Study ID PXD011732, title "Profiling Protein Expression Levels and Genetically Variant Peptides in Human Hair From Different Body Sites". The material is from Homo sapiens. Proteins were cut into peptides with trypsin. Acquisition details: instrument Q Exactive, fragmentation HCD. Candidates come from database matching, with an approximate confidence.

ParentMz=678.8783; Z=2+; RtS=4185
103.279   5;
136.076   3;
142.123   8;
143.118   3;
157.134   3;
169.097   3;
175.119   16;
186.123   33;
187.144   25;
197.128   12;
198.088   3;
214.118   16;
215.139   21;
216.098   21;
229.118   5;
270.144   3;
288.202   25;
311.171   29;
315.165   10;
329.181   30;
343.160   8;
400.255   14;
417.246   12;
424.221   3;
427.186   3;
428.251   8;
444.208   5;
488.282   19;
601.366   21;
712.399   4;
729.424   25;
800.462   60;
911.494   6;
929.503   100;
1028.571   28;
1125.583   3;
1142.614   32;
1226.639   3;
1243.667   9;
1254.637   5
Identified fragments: [(175.12, "y1"), (186.12, "internal NV-CO"), (187.14, "a2"), (197.13, "b2-H2O"), (198.09, "internal TN-H2O"), (214.12, "internal NV"), (215.14, "b2"), (216.10, "internal TN"), (229.12, "internal VE"), (288.20, "y2"), (311.17, "b3-H2O"), (315.17, "internal TNV"), (329.18, "b3"), (343.16, "internal NVE"), (400.26, "a4"), (417.25, "y3"), (428.25, "b4"), (444.21, "internal TNVE"), (488.28, "y4"), (601.37, "y5"), (712.40, "y6-NH3"), (729.42, "y6"), (800.46, "y7"), (911.49, "y8-H2O"), (929.50, "y8"), (1028.57, "y9"), (1125.58, "y10-NH3"), (1142.61, "y10"), (1226.64, "y11-NH3"), (1243.67, "y11")]
Proposed peptide: ITNVEAQLAEIR, 0.99
Chemical formula: C58H101N17O20 | Bonds covered: 11 of 11 | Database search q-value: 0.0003 | Neutral mass: 1355.742 Da